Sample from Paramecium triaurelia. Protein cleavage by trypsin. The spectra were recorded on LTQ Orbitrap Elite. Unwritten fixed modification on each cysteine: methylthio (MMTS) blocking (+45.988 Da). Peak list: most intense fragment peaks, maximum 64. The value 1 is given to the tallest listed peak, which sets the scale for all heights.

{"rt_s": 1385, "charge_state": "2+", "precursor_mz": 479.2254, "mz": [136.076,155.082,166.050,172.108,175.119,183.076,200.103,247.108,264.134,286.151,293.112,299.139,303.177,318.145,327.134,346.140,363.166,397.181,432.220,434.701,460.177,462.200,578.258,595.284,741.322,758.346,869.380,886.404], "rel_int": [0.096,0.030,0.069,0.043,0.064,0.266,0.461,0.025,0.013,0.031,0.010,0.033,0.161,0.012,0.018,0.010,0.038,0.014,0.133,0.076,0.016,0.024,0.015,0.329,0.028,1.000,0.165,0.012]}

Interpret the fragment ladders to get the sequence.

The precursor at m/z 479.2254 with charge 2+ has a neutral mass of 956.436 Da.

y ions: C-terminus first, starting mass water plus a proton (19.018):
y1 175.119: +156.101 = R
y2 303.177: +128.058 = Q
y3 432.220: +129.043 = E
y4 595.284: +163.064 = Y
y5 758.346: +163.062 = Y
y6 886.404: +128.058 = Q
End of the y ladder to MH+: 71.04 = A

b-ion ladder, read starting at the N-terminus, from a single proton (1.007):
b2 200.103: +199.096 = possibly A + Q (order not shown)
b3 363.166: +163.063 = Y

The peptide in the match is AQYYEQR, at 956.435 Da by calculation.

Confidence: 0.99
Annotation: 136.076 = imm. Y, 172.108 = a2, 175.119 = y1, 183.076 = b2-NH3, 200.103 = b2, 286.151 = y2-NH3, 293.112 = int(YE), 299.139 = int(YY-CO), 303.177 = y2, 327.134 = int(YY), 346.140 = b3-NH3, 363.166 = b3, 432.220 = y3, 434.701 = y6-H2O 2+, 578.258 = y4-NH3, 595.284 = y4, 741.322 = y5-NH3, 758.346 = y5, 869.380 = y6-NH3, 886.404 = y6